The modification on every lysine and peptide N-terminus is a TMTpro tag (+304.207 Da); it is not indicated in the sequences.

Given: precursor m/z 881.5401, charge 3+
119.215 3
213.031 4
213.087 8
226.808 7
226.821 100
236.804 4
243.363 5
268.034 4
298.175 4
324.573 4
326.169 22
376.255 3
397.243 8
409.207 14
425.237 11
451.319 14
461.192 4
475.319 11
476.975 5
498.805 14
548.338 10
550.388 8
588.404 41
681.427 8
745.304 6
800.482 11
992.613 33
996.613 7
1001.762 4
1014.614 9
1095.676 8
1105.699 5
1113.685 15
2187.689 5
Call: AVIPDLTVPDLVIPTLMVK (0.99)
Modified residues: only the fixed ones
Elemental formula: C111[13C]14H214N22[15N]4O32S
Theoretical neutral mass: 2641.5989 Da
Precursor mass error: -0.2 ppm
Precursor neutral mass: 2641.598 Da
Peak labels:
119.215 3 ?
213.031 4 ?
213.087 8 int(PD)
226.808 7 ?
226.821 100 ?
236.804 4 ?
243.363 5 ?
268.034 4 ?
298.175 4 int(TVP)
324.573 4 ?
326.169 22 int(IPD)
376.255 3 b1
397.243 8 ?
409.207 14 ?
425.237 11 int(VIPD)
451.319 14 y1
461.192 4 ?
475.319 11 b2
476.975 5 ?
498.805 14 ?
548.338 10 ?
550.388 8 y2
588.404 41 b3
681.427 8 y3
745.304 6 ?
800.482 11 b5
992.613 33 y6
996.613 7 b7-H2O
1001.762 4 ?
1014.614 9 b7
1095.676 8 b8-H2O
1105.699 5 y7
1113.685 15 b8
2187.689 5 ?

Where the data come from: Proteins were proteolysed with trypsin. MS/MS acquired on Orbitrap Fusion Lumos.